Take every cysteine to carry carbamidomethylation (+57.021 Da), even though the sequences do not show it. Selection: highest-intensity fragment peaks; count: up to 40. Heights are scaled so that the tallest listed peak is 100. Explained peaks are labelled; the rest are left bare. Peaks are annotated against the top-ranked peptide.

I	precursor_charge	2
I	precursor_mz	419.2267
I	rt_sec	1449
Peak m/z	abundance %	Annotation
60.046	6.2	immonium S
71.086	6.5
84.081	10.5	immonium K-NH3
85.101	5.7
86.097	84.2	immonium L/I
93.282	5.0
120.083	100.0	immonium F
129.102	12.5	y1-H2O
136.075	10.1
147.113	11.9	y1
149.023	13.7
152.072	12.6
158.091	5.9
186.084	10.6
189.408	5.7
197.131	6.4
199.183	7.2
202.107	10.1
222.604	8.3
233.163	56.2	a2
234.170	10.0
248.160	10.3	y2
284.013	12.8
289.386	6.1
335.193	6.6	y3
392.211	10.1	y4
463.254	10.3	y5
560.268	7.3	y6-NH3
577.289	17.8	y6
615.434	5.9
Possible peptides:
1) FINAGSTK	very strong
Mods: none
Bonds covered: 6 of 7
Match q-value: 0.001
Source protein: Cysteine desulfurase (sufS, A0A0H2ZPW5)
Organism: Streptococcus pneumoniae
Stretches of unproven order: F1-I2

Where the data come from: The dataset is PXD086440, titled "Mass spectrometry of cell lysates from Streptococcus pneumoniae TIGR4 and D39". The study's record names Streptococcus pneumoniae TIGR4 and Streptococcus pneumoniae D39. The proteins underwent trypsin digestion. MS instrument: Q Exactive HF.